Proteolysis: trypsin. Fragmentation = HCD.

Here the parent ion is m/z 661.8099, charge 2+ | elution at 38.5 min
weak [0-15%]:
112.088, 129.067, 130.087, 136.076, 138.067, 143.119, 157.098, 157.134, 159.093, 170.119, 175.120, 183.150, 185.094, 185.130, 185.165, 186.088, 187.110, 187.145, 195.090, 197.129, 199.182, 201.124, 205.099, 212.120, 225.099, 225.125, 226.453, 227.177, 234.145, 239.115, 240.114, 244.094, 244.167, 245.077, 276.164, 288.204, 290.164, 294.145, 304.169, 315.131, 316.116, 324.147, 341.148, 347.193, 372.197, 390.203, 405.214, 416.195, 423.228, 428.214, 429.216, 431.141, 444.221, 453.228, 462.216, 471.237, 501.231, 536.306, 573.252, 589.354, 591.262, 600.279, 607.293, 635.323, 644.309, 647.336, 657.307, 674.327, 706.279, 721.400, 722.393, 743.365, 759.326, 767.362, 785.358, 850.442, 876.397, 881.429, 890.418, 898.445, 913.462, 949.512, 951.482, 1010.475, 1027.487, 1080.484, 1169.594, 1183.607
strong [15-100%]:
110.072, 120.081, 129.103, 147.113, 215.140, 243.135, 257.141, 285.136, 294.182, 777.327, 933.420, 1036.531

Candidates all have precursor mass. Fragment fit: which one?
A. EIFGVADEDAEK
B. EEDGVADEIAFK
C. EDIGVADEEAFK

Option A. Series b and y, matched ions: 10 for A, 4 for B and 3 for C.

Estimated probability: 0.99
Peak identities:
m/z 147.11: y1
m/z 347.19: y3
m/z 462.22: y4
m/z 591.26: y5
m/z 777.33: y7
m/z 876.40: y8
m/z 933.42: y9
m/z 1080.48: y10
m/z 243.14: b2
m/z 390.20: b3
m/z 129.10: y1-18
m/z 130.09: y1-17
m/z 573.25: y5-18
m/z 225.13: b2-18
m/z 429.22: b4-18
m/z 215.14: a2
m/z 316.12: ADE internal
m/z 431.14: ADED internal
m/z 120.08: imm. F
Further peaks fit a co-eluting peptide: HFSVEGQLEFK, charge 2, m/z 660.83; its peaks: b2 285.14, y2 294.18, y3 423.23, b4 471.24, y4 536.31, b5 600.28, b7 785.36, b8 898.45, b9 1027.49, y9 1036.53, y10 1183.61